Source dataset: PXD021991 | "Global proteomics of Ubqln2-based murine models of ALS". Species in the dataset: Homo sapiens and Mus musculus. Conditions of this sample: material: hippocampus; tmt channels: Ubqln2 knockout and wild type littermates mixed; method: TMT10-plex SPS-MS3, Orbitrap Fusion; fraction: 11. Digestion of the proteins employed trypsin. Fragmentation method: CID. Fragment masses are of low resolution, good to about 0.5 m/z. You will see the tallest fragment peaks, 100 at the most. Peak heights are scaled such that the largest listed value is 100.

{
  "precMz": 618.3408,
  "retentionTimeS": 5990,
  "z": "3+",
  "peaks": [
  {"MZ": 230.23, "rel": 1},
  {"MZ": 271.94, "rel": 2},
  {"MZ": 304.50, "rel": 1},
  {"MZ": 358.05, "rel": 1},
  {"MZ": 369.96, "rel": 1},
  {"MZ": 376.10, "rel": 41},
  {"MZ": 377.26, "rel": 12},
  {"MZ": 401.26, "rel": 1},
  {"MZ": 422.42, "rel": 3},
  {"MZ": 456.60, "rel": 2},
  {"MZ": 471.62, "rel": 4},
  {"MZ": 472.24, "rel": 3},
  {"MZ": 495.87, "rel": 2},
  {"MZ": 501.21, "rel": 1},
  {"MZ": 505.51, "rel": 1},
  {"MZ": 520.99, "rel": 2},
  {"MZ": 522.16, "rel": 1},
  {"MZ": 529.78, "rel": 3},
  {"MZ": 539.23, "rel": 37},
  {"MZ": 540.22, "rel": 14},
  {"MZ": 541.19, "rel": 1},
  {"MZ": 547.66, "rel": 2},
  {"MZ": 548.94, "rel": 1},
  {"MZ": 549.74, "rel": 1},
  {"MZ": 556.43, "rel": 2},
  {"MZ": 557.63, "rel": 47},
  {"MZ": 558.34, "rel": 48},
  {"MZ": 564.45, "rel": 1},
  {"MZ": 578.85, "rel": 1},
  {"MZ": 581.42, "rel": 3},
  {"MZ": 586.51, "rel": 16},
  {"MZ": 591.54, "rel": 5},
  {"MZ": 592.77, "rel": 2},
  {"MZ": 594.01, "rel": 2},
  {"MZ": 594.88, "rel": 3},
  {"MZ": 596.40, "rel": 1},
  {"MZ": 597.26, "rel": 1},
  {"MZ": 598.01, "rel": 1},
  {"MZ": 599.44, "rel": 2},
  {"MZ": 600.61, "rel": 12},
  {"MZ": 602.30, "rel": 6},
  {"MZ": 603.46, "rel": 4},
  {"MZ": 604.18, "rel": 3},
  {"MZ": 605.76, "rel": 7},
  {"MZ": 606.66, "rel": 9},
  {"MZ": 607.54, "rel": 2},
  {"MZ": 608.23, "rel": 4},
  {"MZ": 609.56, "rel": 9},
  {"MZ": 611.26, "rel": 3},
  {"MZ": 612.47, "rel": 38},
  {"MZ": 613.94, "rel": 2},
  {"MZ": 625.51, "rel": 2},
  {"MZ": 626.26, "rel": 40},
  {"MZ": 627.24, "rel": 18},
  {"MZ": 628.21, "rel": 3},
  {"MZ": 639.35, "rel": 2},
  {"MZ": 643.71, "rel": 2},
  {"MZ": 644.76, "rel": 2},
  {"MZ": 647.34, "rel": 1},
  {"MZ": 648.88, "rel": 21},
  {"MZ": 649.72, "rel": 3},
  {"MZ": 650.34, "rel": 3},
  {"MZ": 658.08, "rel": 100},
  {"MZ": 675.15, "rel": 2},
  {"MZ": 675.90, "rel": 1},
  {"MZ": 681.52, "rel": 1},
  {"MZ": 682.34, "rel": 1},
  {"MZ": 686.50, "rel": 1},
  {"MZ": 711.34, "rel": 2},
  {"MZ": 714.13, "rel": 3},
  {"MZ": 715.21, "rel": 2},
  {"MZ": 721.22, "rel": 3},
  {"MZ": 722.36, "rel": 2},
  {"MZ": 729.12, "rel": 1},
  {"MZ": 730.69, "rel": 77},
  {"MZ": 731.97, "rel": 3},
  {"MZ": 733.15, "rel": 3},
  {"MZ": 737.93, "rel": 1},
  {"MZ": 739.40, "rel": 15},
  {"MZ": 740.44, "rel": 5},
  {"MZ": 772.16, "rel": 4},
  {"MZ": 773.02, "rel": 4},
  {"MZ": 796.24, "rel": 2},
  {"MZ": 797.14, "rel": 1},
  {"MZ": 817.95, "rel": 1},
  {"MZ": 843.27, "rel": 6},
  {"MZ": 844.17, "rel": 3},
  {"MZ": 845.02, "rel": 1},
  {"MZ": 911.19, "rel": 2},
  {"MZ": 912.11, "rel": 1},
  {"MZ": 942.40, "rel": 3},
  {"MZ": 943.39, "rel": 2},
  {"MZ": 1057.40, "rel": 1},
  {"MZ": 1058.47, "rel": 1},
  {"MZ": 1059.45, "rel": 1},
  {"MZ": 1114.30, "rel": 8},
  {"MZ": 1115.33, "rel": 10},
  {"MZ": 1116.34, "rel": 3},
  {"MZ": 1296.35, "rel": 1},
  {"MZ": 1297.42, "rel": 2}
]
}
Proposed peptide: (+229.16)-EQNIEVDGLSYK(+229.16) (prob. 0.98)
Mods: a TMT 6/10/11-plex tag on the N-terminus and a TMT 6/10/11-plex tag on K12
Formula: C76[13C]8H135N17[15N]2O27
Theoretical neutral mass: 1851.9984 Da
Precursor mass error: +1.2 ppm
Bonds covered: 7 of 11
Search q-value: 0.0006
Observed mass: 1852.001 Da
Peak identities:
376.10	y1
377.26	y1 M+1
471.62	b6(2+)
539.23	y2
540.22	y2 M+1
557.63	b8(2+)
608.23	y3-H2O
612.47	parent-H2O(3+)
626.26	y3
627.24	y3 M+1
648.88	b10-H2O(2+)
658.08	b10(2+)
714.13	b4
715.21	b4 M+1
739.40	y4 or b11(2+)
843.27	b5
844.17	b5 M+1
942.40	b6
943.39	b6 M+1
1114.30	b8